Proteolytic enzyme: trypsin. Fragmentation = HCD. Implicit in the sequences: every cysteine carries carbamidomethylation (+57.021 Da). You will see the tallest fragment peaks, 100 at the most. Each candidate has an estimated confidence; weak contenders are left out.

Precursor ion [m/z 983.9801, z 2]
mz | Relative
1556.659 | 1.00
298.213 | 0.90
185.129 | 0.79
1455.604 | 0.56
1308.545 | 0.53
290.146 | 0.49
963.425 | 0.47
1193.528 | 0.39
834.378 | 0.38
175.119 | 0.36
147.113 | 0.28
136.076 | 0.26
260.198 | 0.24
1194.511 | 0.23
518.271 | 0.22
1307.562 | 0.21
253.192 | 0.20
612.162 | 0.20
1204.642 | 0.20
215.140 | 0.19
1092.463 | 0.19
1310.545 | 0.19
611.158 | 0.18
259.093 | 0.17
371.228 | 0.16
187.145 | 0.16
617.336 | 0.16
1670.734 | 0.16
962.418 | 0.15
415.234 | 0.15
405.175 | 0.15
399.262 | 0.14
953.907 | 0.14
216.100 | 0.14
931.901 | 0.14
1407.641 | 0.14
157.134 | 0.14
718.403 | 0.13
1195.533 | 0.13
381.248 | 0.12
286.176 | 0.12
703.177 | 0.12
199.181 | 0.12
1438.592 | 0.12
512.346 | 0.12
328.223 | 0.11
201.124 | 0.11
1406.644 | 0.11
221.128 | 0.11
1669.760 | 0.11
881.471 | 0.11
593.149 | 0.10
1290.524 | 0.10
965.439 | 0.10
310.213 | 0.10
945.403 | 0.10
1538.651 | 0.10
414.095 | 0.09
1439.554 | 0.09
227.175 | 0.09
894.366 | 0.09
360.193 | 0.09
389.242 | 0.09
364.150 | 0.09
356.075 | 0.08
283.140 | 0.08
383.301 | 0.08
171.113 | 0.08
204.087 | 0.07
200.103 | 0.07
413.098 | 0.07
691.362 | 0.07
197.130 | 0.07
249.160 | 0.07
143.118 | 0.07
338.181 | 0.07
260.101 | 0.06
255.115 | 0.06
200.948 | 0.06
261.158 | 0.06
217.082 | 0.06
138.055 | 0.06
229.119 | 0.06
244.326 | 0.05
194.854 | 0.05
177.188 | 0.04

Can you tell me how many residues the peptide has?
17 amino acid residues.

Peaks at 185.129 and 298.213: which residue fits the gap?
The residue mass of leucine or isoleucine (L/I) is 113.084, which matches the gap of 113.084.

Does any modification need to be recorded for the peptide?
Modifications to report: none.

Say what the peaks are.
175.12 (y1); 290.15 (y2); 405.18 (y3); 617.34 (y5); 834.38 (y7); 963.43 (y8); 1092.46 (y9); 1193.53 (y10); 1308.55 (y11); 1455.60 (y12); 1556.66 (y13); 1669.76 (y14); 185.13 (b2); 298.21 (b3); 512.35 (b5); 945.40 (y8-H2O); 1290.52 (y11-H2O); 1438.59 (y12-NH3); 1538.65 (y13-H2O); 157.13 (a2); 187.15 (int. IT-CO); 197.13 (int. IT-H2O); 199.18 (int. LI-CO); 201.12 (int. LD-CO); 215.14 (int. IT); 217.08 (int. DT); 227.18 (int. LI); 229.12 (int. LD); 259.09 (int. EE); 310.21 (int. LIT-H2O); 328.22 (int. LIT); 364.15 (int. TFD); 399.26 (int. ALIT)

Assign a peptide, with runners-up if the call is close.
LALITFDTEEGCVLDDR, 99%

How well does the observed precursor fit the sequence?
The calculated value is m/z 983.9750, and the resulting error is +5.2 ppm.

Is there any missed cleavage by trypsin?
Zero.

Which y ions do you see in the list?
y1, y2, y3, y5, y7, y8, y9, y10, y11, y12, y13 and y14.

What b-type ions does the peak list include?
b2, b3 and b5.